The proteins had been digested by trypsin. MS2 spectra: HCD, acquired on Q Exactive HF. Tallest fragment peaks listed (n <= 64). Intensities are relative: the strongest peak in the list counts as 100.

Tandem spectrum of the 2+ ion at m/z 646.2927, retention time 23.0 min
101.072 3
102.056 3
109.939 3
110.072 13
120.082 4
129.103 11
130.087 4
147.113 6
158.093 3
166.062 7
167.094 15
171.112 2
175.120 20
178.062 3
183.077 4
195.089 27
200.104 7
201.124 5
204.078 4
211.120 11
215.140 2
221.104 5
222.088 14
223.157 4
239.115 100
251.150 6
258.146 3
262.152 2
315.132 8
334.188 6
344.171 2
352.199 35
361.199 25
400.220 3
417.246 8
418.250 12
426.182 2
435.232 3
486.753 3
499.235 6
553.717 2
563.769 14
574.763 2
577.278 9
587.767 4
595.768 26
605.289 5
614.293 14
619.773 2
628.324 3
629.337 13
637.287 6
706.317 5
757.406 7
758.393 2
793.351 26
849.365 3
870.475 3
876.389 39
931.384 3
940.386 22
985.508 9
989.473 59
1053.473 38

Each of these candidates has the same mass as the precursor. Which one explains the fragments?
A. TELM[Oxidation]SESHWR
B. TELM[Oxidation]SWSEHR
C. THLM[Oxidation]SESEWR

The answer is C, THLM[Oxidation]SESEWR.

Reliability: 0.99
Fragment assignments: 175.12 y1, 361.20 y2, 577.28 y4, 706.32 y5, 793.35 y6, 940.39 y7, 1053.47 y8, 595.77 y9++, 239.12 b2, 352.20 b3, 499.24 b4, 931.38 b8, 158.09 y1-NH3, 344.17 y2-NH3, 876.39 y7-CH4SO, 989.47 y8-CH4SO, 563.77 y9-CH4SO++, 221.10 b2-H2O, 334.19 b3-H2O, 211.12 a2, 614.29 precursor-CH4SO++, 637.29 precursor-H2O++, 223.16 HL-CO internal, 251.15 HL internal, 102.06 imm E, 110.07 imm H